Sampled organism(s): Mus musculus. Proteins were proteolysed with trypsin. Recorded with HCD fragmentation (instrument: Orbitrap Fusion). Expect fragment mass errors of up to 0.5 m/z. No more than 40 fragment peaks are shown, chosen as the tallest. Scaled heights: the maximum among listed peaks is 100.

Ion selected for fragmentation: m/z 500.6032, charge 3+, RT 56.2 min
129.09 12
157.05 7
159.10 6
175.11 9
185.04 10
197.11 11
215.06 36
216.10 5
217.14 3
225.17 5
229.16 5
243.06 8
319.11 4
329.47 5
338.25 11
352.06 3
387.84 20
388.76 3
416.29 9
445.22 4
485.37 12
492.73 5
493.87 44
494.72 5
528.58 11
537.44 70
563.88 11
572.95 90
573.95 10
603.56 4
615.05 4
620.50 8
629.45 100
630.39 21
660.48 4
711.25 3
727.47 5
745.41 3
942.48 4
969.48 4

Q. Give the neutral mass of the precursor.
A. By the relation M = (m/z − 1.00728) × 3, M is 1498.788 Da.

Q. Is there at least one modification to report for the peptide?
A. No.

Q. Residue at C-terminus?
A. R, arginine.

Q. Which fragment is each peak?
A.
175.11  y1 +R
319.11  y3 +GS
387.84  y6(2+) +RLW
445.22  y7(2+) +D
493.87  y8(2+) +P
537.44  y9(2+) +S
572.95  y10(2+) +A
629.45  y11(2+) +L
243.06  b2 +EI
157.05  y1-H2O
969.48  y8-NH3
563.88  y10-H2O(2+)
225.17  b2-H2O
338.25  b3-H2O
215.06  a2
528.58  y9-H2O(2+) or y9-NH3(2+)
159.10  W immonium

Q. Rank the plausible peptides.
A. EILASPDRLWGSR (firm, 99%)

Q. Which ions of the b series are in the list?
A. b2.